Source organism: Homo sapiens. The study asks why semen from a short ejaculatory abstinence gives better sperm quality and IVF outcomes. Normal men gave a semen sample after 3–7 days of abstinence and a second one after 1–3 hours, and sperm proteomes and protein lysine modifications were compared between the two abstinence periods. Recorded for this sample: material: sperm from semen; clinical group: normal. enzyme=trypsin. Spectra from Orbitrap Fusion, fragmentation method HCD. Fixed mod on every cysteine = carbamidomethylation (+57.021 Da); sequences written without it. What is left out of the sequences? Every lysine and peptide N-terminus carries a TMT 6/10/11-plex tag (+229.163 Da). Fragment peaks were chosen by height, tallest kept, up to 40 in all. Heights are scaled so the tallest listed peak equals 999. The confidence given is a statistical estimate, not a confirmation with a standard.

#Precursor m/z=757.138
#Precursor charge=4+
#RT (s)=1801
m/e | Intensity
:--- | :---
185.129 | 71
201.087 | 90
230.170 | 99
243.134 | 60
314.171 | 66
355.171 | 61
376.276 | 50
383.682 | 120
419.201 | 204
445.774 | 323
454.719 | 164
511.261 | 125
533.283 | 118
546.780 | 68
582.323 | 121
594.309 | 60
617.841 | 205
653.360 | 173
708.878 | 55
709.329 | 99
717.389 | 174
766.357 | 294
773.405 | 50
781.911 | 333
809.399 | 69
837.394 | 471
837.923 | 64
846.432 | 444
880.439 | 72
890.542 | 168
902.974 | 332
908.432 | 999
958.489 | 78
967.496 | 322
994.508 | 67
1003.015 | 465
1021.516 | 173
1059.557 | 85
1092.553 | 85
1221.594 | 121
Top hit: YSNDGAALAELEEQAASAN[+0.9840]KPNFR - 0.99
Formula: C125[13C]8H207N33[15N]2O45 | Intensity explained: 92% | Bond coverage: 16 of 23 | Taxon: Homo sapiens | Precursor neutral mass: 3024.523 Da | Residues whose order the peaks leave open: Y1-N3, S17-N19, P21-R24
Peak labels: 533.283 = y4, 890.542 = y5, 445.774 = y5++, 582.323 = y8++, 617.841 = y9++, 653.360 = y10++, 717.389 = y11++, 781.911 = y12++, 846.432 = y13++, 902.974 = y14++, 967.496 = y15++, 1003.015 = y16++, 1059.557 = y17++, 594.309 = b3, 709.329 = b4, 766.357 = b5, 837.394 = b6, 908.432 = b7, 1021.516 = b8, 1092.553 = b9, 1221.594 = b10, 419.201 = y3-NH3, 708.878 = y11-NH3++, 773.405 = y12-NH3++, 837.923 = y13-NH3++, 958.489 = y15-H2O++, 994.508 = y16-NH3++, 809.399 = a6, 880.439 = a7, 185.129 = AL internal, 201.087 = AE internal, 243.134 = EL internal, 314.171 = LAE internal, 230.170 = cleaved tag